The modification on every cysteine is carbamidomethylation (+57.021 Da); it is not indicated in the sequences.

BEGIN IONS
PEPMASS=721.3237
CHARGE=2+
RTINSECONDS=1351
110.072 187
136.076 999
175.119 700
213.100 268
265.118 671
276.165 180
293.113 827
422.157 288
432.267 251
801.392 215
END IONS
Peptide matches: {"YEEMAAEADRTR": 0.90}
Modified residues: none | Formula: C58H92N18O23S | Precursor mass error: +1.7 ppm
Identified fragments:
immonium Y	136.08
y1	175.12
a2	265.12
y2	276.17
b2	293.11
b3	422.16
y3	432.27

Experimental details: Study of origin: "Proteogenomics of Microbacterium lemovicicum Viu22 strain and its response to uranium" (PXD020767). Sample origin: Microbacterium sp. LEw-1055. Recorded for this sample: strain: Viu22. Enzyme used for proteolysis: trypsin. Which instrument? Q Exactive HF.